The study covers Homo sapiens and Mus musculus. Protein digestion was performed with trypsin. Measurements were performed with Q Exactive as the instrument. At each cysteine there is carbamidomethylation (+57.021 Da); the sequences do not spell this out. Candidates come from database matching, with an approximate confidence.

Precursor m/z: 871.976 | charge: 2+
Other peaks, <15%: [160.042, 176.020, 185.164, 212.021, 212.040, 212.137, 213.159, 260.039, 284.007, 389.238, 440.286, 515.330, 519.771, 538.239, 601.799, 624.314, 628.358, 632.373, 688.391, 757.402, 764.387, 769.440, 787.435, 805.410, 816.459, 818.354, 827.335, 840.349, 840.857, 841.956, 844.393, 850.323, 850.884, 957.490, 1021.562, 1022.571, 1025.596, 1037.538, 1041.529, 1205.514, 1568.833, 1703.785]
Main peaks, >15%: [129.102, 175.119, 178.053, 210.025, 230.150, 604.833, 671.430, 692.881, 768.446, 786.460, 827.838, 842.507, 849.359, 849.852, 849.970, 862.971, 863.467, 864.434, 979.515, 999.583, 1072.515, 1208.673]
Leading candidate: TKEEINELN(+0.98)RVIQR, high, 99%
Modifications: deamidation on N9
Elemental formula: C73H127N23O26
Monoisotopic mass: 1741.9323 Da
Fragment assignments: y(1) (175.119), b(2)-H2O (212.137), b(2) (230.150), y(4) (515.330), y(10)^2 (628.358), y(5) (671.430), y(11)^2 (692.881), y(12)^2 (757.402), y(6) (786.460), parent-H2O^2 (862.971), parent-NH3^2 (863.467), b(8) (957.490), b(9) (1072.515), b(13) (1568.833)